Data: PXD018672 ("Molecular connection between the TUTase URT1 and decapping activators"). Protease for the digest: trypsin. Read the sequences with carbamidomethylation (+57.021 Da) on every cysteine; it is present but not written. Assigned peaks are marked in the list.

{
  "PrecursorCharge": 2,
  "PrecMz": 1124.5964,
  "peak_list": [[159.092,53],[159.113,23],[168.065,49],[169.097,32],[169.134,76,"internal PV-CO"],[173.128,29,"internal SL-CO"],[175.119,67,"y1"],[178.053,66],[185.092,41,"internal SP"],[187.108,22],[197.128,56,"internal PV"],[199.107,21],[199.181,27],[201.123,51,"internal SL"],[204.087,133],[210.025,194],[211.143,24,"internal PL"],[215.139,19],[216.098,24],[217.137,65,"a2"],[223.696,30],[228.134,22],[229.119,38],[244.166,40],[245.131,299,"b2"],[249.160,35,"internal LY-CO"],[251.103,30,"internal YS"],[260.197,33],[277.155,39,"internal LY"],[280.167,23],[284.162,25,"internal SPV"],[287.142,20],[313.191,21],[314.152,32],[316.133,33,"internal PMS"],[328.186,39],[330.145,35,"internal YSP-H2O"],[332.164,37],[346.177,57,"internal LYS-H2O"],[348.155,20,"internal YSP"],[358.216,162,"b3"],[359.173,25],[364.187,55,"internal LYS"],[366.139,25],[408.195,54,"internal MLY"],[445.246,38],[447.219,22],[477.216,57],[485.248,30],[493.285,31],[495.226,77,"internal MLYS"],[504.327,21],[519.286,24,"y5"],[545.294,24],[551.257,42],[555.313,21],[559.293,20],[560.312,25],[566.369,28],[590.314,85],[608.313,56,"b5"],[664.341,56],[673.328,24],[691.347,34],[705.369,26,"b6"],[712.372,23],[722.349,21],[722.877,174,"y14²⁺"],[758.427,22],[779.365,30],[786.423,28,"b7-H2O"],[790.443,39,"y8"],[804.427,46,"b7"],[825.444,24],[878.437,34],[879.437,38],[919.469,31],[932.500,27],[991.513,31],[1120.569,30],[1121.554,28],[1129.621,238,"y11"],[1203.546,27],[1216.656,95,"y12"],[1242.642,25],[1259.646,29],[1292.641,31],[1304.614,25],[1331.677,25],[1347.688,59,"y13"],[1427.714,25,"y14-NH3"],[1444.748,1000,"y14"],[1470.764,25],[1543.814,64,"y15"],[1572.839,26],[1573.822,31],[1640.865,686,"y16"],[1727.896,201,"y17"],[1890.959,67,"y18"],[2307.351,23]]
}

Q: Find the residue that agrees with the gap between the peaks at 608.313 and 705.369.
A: Observed 97.056, residue mass 97.053, matched to proline (P).

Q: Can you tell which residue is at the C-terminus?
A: Arginine, i.e. R.

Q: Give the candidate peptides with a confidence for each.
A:
1. IMLYSPVPMSPLESLASSAVR - 90%